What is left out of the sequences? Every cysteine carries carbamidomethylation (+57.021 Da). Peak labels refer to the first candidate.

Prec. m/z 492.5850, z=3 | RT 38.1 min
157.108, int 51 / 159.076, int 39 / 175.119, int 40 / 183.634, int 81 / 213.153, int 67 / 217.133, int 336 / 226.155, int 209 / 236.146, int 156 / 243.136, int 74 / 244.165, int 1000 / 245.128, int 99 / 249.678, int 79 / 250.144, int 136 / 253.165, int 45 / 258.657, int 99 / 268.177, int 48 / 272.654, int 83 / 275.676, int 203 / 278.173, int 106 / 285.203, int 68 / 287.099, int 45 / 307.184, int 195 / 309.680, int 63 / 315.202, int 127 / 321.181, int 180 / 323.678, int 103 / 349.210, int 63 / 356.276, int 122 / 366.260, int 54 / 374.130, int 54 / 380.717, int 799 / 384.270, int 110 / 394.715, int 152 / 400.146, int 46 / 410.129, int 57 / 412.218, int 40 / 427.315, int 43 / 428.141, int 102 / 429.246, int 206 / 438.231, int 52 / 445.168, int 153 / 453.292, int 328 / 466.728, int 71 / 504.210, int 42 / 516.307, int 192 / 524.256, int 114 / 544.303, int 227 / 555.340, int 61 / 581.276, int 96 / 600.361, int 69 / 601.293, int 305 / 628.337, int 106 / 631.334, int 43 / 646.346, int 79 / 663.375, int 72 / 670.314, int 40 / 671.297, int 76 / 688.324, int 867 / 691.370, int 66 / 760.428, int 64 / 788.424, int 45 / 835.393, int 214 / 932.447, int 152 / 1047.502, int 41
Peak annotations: 244.165 (y2), 315.202 (y3), 429.246 (y4), 601.293 (y6), 688.324 (y7), 835.393 (y8), 932.447 (y9), 466.728 (y9^2), 285.203 (b2), 384.270 (b3), 544.303 (b4), 272.654 (b4^2), 321.181 (b5^2), 788.424 (b6), 394.715 (b6^2), 438.231 (b7^2), 1047.502 (b9), 524.256 (b9^2), 581.276 (b10^2), 226.155 (y2-H2O), 412.218 (y4-NH3), 670.314 (y7-H2O), 671.297 (y7-NH3), 268.177 (b2-NH3), 366.260 (b3-H2O), 183.634 (b3-H2O^2), 356.276 (a3), 516.307 (a4), 760.428 (a6), 217.133 (internal PF-CO), 245.128 (internal PF), 287.099 (internal GDN), 374.130 (internal SGDN), 504.210 (internal PFSGD)
Best hit: RKVCPFSGDNAPK
Confidence in the match: confident, 99%
Competing matches: none
Mods: only the fixed ones | Chemical formula: C63H102N20O19S | Calculated mass: 1474.7351 Da | Cleavages seen: 9 of 12 | Organism: Ruegeria pomeroyi

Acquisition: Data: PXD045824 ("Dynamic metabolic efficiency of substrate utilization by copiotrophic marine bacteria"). Organisms in this study: Alteromonas macleodii and Ruegeria pomeroyi DSS-3. The sample: strain: DSS-3; material: cells; medium: glucose + acetate. Protease: trypsin. Measured on Orbitrap Fusion.